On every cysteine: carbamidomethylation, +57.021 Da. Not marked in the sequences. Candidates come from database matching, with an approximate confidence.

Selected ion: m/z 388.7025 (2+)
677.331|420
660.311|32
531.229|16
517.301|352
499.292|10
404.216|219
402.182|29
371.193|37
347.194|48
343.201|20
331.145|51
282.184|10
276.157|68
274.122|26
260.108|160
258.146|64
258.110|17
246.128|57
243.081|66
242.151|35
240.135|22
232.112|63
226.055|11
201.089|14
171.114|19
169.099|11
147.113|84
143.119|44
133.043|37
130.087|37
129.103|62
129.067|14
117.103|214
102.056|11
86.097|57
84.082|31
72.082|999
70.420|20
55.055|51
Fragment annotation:
147.113	y1
276.157	y2
347.194	y3
404.216	y4
517.301	y5
677.331	y6
260.108	b2
129.103	y1-H2O
130.087	y1-NH3
258.146	y2-H2O
499.292	y5-H2O
660.311	y6-NH3
232.112	a2
129.067	internal-GA
143.119	internal-LG-CO
171.114	internal-LG
201.089	internal-AE
242.151	internal-LGA
246.128	internal-CL-CO
258.110	internal-GAE
274.122	internal-CL
331.145	internal-CLG
371.193	internal-LGAE
402.182	internal-CLGA
72.082	immonium V
84.082	immonium K-NH3
86.097	immonium L/I
102.056	immonium E
133.043	immonium C(cam)
ID: VCLGAEK (confidence 0.99)
PTMs: only the fixed ones | Chemical formula: C32H57N9O11S | Error: +0.8 ppm | Intensity explained: 88% | Bond coverage: 6 of 6 | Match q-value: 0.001 | Residues the ladder does not order: none

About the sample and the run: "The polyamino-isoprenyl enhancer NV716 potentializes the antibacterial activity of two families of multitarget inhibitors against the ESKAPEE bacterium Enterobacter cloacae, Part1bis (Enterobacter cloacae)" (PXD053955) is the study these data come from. Taxonomy: Enterobacter cloacae. The study tests whether the membrane-permeabilizing enhancer NV716 lets oxadiazolone (OX) and cyclipostin/cyclophostin (CyC) inhibitors act on Enterobacter cloacae. It identifies their protein targets by click-chemistry activity-based protein profiling. Cultures were treated with alkyne probes iBPyneOX or CyC32yne plus NV716, or DMSO plus NV716 as the control. Biotin-clicked proteins were enriched on streptavidin and compared by label-free quantification. Recorded for this sample: strain: ATCC 23355; material: cell lysate; extract: streptavidin enrichment of click-labelled proteins. The enzyme used for digestion was trypsin. Source instrument: Q Exactive Plus. Fragment m/z values are singly charged equivalents where a charge could be assigned, and as recorded otherwise.